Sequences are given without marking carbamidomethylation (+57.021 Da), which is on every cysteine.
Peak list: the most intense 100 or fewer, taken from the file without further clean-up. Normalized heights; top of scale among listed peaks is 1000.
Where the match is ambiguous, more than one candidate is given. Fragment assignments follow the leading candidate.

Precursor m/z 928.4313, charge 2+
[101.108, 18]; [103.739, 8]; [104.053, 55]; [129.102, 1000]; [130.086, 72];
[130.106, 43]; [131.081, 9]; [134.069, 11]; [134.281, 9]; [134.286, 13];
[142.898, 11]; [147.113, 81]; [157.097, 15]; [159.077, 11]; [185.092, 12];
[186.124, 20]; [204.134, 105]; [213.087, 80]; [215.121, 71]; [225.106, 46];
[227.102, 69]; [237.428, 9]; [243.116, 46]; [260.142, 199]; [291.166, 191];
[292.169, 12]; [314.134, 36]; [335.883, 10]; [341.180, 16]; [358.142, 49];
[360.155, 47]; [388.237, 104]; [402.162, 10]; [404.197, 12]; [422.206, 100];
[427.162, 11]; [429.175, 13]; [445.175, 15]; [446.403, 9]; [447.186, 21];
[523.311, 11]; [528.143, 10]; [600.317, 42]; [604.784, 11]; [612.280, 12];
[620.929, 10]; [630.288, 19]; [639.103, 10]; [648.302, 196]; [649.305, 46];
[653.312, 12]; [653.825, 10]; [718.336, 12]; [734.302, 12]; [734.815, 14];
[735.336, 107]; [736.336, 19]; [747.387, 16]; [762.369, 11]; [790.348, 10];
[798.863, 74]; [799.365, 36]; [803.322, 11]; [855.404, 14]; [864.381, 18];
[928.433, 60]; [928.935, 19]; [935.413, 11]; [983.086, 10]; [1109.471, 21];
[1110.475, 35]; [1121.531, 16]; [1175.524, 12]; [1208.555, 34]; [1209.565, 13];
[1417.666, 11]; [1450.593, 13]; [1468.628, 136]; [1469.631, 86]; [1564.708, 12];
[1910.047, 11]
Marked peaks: y1 = 147.11 | y2 = 204.13 | y3 = 291.17 | y4 = 422.21 | y6 = 648.30 | y7 = 735.34 | y8 = 864.38 | y9 = 935.41 | y11 = 1109.47 | y14 = 1468.63 | y14²⁺ = 734.82 | y15²⁺ = 798.86 | b2 = 260.14 | b3 = 388.24 | b5 = 600.32 | b6 = 747.39 | b10 = 1121.53 | b11 = 1208.56 | b11²⁺ = 604.78 | b12²⁺ = 653.31 | y1-H2O = 129.10 | y1-NH3 = 130.09 | y2-H2O = 186.12 | y4-H2O = 404.20 | y6-H2O = 630.29 | y15-NH3²⁺ = 790.35 | b2-NH3 = 243.12 | a1 = 101.11 | parent²⁺ = 928.43 | internal-SA-CO = 131.08 | internal-SP-CO = 157.10 | internal-SA = 159.08 | internal-SP = 185.09 | internal-PD = 213.09 | internal-PE = 227.10 | internal-ESP = 314.13 | internal-KPD = 341.18 | internal-PEM = 358.14 | internal-PDF = 360.16 | internal-SPEM = 445.18 | internal-PDFS = 447.19 | imm M = 104.05 | y1-H2O M+1 = 130.11 | y3 M+1 = 292.17 | y6 M+1 = 649.31 | y7 M+1 = 736.34 | y15²⁺ M+1 = 799.37 | parent²⁺ M+1 = 928.94 | b11 M+1 = 1209.57 | y14 M+1 = 1469.63
Candidate peptides:
  KMKPDFSSAESPEMSGK [near certain, 99%]
Formula: C78H126N20O28S2 | Calculated monoisotopic mass: 1854.8492 Da | Precursor mass error: -0.6 ppm | Matched intensity: 88% | Species: Mus musculus | Observed mass: 1854.848 Da

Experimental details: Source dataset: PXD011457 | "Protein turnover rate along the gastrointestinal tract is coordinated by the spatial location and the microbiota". The material is from Mus musculus. Conditions of this sample: fraction: SAX fraction pH 11. Proteins were proteolysed with trypsin. Peptides were fragmented with HCD.